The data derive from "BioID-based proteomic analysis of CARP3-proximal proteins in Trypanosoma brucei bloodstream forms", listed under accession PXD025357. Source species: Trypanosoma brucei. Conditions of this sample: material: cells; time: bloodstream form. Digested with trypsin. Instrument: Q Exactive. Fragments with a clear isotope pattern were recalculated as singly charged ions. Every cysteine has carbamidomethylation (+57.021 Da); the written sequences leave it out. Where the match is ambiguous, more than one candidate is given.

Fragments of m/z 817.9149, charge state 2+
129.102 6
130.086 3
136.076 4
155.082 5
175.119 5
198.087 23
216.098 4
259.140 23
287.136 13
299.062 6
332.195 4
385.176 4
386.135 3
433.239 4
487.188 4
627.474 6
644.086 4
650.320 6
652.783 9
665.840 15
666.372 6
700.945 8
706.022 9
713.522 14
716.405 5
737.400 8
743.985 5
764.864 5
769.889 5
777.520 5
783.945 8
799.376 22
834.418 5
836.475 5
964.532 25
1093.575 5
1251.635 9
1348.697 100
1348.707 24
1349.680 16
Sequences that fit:
* GTGAPGTEGAVTSTTTVK - strong, 90%
PTMs: none | Chemical formula: C67H115N19O28 | Calculated monoisotopic mass: 1633.8159 Da | Share of listed intensity explained: 56% | Cleavages seen: 7 of 17 | From protein: SURP motif domain-containing protein (Tb03.27F10.50, Q57WZ5) | Residues: 90-107 | Organism: Trypanosoma brucei
Annotation: 129.102 [y1-H2O], 130.086 [y1-NH3], 155.082 [int PG], 198.087 [b3-H2O], 216.098 [b3], 259.140 [a4], 287.136 [b4], 665.840 [y14-H2O++], 737.400 [y7], 836.475 [y8], 964.532 [y10], 1093.575 [y11], 1251.635 [y13], 1348.697 [y14]